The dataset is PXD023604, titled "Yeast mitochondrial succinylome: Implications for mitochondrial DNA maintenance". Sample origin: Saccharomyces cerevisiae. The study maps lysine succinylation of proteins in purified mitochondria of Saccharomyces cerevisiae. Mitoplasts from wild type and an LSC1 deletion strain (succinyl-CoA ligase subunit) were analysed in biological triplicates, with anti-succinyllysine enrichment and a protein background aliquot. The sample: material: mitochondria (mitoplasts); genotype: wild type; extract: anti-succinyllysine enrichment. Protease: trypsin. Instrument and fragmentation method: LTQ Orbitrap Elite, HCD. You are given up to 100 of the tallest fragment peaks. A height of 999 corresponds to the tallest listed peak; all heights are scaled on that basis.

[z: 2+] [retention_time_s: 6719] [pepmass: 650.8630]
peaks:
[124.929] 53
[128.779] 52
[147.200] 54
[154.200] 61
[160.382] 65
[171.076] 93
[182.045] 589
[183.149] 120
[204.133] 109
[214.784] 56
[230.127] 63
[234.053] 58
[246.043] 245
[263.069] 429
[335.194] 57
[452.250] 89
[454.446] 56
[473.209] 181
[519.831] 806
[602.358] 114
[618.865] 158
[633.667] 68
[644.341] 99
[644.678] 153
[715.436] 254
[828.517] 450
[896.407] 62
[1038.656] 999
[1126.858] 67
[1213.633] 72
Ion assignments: 204.13 (y2 +GK) | 602.36 (y5 +K(+100.02)AV) | 715.44 (y6 +I) | 828.52 (y7 +L) | 1038.66 (y9 +PI) | 519.83 (y9++) | 263.07 (b2 +DM(+15.99)) | 473.21 (b4 +PI) | 618.87 (precursor-CH4SO++)
Proposed sequence: DM(+15.99)PILIK(+100.02)AVGK
P(correct): 95%
Modified residues: oxidation on M2 and succinylation on K7
Chemical formula: C58H101N13O18S
Error: +0.5 ppm
Cleavages seen: 5 of 10
From protein: Aconitate hydratase, mitochondrial (ACO1, P19414)
Precursor neutral mass: 1299.711 Da